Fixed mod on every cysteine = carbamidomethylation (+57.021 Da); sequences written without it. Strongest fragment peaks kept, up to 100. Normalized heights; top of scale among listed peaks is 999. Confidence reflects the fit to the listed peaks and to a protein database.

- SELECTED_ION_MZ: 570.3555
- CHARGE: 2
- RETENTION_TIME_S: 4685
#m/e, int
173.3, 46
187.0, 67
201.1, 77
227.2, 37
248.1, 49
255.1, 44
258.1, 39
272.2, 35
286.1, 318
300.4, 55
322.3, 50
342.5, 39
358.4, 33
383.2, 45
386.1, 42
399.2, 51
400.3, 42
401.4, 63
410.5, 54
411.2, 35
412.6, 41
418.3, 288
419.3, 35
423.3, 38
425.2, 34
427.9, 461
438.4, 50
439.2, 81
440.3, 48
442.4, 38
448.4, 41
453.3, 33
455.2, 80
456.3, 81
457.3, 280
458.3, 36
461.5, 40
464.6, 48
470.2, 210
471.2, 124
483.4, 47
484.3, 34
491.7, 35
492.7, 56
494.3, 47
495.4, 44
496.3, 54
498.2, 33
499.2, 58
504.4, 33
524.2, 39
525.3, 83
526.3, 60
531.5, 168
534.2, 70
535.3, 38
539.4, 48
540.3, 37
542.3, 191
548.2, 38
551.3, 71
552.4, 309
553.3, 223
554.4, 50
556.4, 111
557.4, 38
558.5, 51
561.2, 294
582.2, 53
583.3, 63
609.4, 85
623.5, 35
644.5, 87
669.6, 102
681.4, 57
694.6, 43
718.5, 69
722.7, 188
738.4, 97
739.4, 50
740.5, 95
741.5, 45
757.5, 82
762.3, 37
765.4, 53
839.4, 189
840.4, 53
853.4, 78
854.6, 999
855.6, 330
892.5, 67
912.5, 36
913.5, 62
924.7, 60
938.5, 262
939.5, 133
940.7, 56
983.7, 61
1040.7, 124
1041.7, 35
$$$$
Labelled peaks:
248.1: y2+ +TK
418.3: y4+ +GI
531.5: y5+ +L
644.5: y6+ +L
757.5: y7+ +L
854.6: y8+ +P
427.9: y8++
983.7: y9+ +E
1040.7: y10+ +G
286.1: b3+ +VGE
383.2: b4+ +P
496.3: b5+ +L
609.4: b6+ +L
892.5: b9+ +LGI
740.5: y7-NH3+
258.1: a3+
561.2: parent-H2O++
419.3: y4+ 13C
741.5: y7-NH3+ 13C
855.6: y8+ 13C
1041.7: y10+ 13C
Match: VGEPLLLGITK (confidence 99%)
Chemical formula: C53H94N12O15
Monoisotopic mass: 1138.6962 Da
Error: +0.3 ppm
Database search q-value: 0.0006
Source protein: DNA-directed RNA polymerase subunit beta' (rpoC, Q1D7U2)
Residues: 1292-1302
Specificity: one end was not made by the enzyme
Residues whose order the peaks leave open: G8-I9, T10-K11

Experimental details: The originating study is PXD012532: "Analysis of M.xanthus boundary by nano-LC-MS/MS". The sample under study is from Myxococcus xanthus DK 1622. Proteomics of Myxococcus xanthus colony boundaries formed between wild-type DK1622 and the incompatible immunity mutant ΔMXAN_0049 on agar plates. Cells from the boundary zone are compared with cells from non-boundary interaction zones (DK1622 against DK1622 and ΔMXAN_0049 against ΔMXAN_0049), with three biological replicates each. Experimental condition: strain: DK1622; material: colony cells from interaction zone; medium: CTT agar (1.5%); pairing: wild type with wild type (non-boundary); genotype: wild type. Proteolysis: trypsin. MS2 spectra: CID, acquired on LTQ Orbitrap Velos. Fragments were measured at unit resolution, so match them within 0.5 m/z.